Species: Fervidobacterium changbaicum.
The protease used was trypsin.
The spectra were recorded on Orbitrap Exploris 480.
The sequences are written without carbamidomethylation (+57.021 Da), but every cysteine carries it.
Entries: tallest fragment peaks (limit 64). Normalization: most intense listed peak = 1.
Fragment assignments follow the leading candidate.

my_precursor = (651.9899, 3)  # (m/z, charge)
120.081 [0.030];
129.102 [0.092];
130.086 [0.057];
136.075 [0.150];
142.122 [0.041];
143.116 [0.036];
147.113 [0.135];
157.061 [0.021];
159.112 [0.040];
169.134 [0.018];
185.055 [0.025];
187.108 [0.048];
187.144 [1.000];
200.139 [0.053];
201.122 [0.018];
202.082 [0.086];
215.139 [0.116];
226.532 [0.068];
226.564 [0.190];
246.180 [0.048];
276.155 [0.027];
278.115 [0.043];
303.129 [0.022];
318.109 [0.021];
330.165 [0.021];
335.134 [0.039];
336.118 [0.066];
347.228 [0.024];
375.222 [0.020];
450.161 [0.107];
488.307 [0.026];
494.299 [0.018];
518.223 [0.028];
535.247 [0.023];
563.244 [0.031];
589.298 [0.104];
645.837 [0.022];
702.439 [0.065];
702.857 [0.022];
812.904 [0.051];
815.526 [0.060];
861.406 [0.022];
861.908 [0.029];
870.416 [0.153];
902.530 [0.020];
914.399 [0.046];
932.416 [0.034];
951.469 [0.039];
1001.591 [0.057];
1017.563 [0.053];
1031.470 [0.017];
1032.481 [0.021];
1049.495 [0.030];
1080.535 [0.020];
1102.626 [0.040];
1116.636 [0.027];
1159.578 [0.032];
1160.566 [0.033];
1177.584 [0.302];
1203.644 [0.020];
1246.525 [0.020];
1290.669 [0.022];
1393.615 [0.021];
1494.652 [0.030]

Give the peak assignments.
147.11,y(1) +K
246.18,y(2) +V
347.23,y(3) +T
494.30,y(4) +F
1080.54,y(9)
1177.58,y(10) +P
589.30,y(10)^2+
1290.67,y(11) +I
645.84,y(11)^2+
702.86,y(12)^2+ +N
812.90,y(14)^2+ +GY
870.42,y(15)^2+ +D
215.14,b(2) +TI
330.17,b(3) +D
129.10,y(1)-18
130.09,y(1)-17
1159.58,y(10)-18
1160.57,y(10)-17
861.41,y(15)-18^2+
861.91,y(15)-17^2+
187.14,a(2)
201.12,internal TV
278.12,internal YN
335.13,internal GYN
336.12,internal DGY
450.16,internal DGYN
120.08,F immonium
136.08,Y immonium

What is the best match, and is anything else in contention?
TIDGYNIPEGRDEFTVK
Posterior probability: 0.99
Other contenders: none close

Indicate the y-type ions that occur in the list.
y1, y2, y3, y4, y9, y10, y11, y12, y14 and y15.

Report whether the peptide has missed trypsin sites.
missed=1; after R11.